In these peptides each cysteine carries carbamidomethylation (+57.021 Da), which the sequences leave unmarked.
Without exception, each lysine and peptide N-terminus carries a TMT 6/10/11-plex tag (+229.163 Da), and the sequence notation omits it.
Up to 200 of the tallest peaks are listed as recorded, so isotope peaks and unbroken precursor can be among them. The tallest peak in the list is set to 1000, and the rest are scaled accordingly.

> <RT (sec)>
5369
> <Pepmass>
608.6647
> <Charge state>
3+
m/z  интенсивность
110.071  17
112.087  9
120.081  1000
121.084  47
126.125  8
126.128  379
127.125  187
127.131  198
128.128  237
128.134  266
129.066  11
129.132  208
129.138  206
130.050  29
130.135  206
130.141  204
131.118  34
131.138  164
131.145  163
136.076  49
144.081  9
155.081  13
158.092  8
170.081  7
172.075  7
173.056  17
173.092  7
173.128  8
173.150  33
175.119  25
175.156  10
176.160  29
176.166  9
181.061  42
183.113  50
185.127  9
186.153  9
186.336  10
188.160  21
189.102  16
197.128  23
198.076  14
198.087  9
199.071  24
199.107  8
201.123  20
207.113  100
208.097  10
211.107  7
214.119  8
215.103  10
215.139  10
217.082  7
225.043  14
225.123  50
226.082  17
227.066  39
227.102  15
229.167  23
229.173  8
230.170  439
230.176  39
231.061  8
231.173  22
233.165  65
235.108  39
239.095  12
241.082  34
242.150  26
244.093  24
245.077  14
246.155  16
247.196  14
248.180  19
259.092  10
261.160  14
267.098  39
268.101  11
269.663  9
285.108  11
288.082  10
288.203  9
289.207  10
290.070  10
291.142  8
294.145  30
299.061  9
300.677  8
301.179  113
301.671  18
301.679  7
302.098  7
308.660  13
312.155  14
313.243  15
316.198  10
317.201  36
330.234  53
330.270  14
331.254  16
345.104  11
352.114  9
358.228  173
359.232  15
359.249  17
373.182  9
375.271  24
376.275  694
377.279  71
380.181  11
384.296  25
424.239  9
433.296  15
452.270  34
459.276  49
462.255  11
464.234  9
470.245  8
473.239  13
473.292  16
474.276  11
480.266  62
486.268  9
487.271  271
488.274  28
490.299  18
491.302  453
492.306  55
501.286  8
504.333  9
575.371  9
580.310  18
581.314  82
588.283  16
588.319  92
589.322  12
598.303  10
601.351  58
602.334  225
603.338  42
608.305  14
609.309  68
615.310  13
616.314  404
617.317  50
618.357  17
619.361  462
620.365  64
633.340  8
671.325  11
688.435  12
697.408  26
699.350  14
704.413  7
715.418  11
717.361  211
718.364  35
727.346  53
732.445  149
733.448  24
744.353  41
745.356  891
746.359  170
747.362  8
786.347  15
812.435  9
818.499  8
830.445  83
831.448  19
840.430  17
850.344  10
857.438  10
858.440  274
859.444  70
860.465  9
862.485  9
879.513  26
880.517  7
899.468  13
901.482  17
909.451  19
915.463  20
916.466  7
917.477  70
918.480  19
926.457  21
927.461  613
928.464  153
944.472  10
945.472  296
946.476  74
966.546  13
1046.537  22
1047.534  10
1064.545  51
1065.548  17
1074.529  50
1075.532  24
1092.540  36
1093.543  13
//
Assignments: imm(F) 120.08, imm(F) M+1 121.08, reporter 126.13, reporter 126.13, reporter 127.13, reporter 127.13, reporter 128.13, reporter 128.13, reporter 129.13, reporter 129.14, reporter 130.14, reporter 130.14, reporter 131.14, reporter 131.15, int(LS-28) 173.13, int(LS-18) 183.11, int(LS) 201.12, int(SF-28) 207.11, tag ion 230.17, tag ion M+1 231.17, int(FL-28) 233.17, int(SF) 235.11, int(EE-18) 241.08, int(LQ) 242.15, int(QD) 244.09, y2^2 246.16, int(EE) 259.09, int(FL) 261.16, y3-18^2 301.18, y3-17^2 301.67, y3-18^2 M+1 301.68, a1 330.23, b1 358.23, b1 M+1 359.23, y1-17 359.25, y1 376.28, y1 M+1 377.28, a2 459.28, b2-17 470.25, y2-18 473.29, y2-17 474.28, b2 487.27, b2 M+1 488.27, y2 491.30, y2 M+1 492.31, a3 588.32, a3 M+1 589.32, b3-18 598.30, y3-18 601.35, y3-17 602.33, y3-17 M+1 603.34, b3 616.31, b3 M+1 617.32, y3 619.36, y3 M+1 620.37, y4-17 715.42, a4 717.36, a4 M+1 718.36, b4-18 727.35, y4 732.45, y4 M+1 733.45, b4 745.36, b4 M+1 746.36, b4 M+2 747.36, a5 830.45, a5 M+1 831.45, b5-18 840.43, b5 858.44, b5 M+1 859.44, y5-17 862.49, y5 879.51, y5 M+1 880.52, a6 917.48, a6 M+1 918.48, b6-18 927.46, b6-18 M+1 928.46, b6 945.47, b6 M+1 946.48, y6 966.55, a7 1064.55, a7 M+1 1065.55, b7-18 1074.53, b7-18 M+1 1075.53, b7 1092.54, b7 M+1 1093.54
What it could be:
1. QEEELSFLQDK (prob. 99%)
Chemical formula: C75[13C]8H132N16[15N]2O27; Precursor mass error: +0.2 ppm; Share of listed intensity explained: 85%; Bonds covered: 10 of 10; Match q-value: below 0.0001; Protein match: Periplakin (PPL, O60437); Species: Homo sapiens; Precursor neutral mass: 1822.972 Da; Order not fixed by the main ion series: none

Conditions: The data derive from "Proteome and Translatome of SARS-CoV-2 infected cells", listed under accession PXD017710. Sample origin: Homo sapiens. Methanol/chloroform precipitation, urea lysis, LysC/trypsin digestion, C18 SepPak desalting, TMT labelling, pooling, high-pH reversed-phase fractionation (8 fractions); Q Exactive HF. Sample details: run type: fraction series; material: cells; fraction: 2. Enzyme: trypsin. Instrument used: Q Exactive HF. Fragmentation used: HCD.